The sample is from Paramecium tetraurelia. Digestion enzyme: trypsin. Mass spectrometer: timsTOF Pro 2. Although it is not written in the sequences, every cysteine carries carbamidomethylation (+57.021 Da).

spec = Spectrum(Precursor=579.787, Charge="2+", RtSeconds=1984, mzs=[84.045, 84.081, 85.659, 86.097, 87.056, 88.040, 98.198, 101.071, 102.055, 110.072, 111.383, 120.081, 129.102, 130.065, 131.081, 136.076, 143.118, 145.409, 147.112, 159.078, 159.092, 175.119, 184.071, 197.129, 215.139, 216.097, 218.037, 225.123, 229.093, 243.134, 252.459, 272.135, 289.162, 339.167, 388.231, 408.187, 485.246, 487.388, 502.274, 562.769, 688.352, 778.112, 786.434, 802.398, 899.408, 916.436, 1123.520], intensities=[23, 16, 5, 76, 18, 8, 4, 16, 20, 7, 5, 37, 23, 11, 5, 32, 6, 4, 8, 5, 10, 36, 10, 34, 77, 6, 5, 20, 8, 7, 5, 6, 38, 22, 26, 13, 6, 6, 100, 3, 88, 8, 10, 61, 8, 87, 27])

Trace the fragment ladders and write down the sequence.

The neutral mass is 1157.559 Da for the 2+ precursor at m/z 579.787.

The y ladder begins at 19.018 (water plus a proton) and is read from the C-terminus:
y1 175.119: +156.101 = R
y2 289.162: +114.043 = N
y3 388.231: +99.069 = V
y4 502.274: +114.043 = N
y5 688.352: +186.078 = W
y6 802.398: +114.046 = N
y7 916.436: +114.038 = N
Delta (MH+ - last y): 242.13 = tentatively E + L/I, or K + N, order unknown

Together the steps give <gap 242.13>NNWNVNR, with each open stretch written as its mass.

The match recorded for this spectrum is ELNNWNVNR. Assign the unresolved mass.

EL accounts for the 242.13 gap (calc. 242.127).
The peptide's calculated mass is 1157.558 Da.

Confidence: 99%
Labelled peaks:
84.05 → immonium E-18
86.10 → immonium L/I
87.06 → immonium N
102.06 → a1
159.09 → immonium W
175.12 → y1
215.14 → a2
225.12 → b2-18
229.09 → NN internal
243.13 → b2
272.14 → y2-17
289.16 → y2
339.17 → b3-18
388.23 → y3
485.25 → y4-17
502.27 → y4
688.35 → y5
802.40 → y6
899.41 → y7-17
916.44 → y7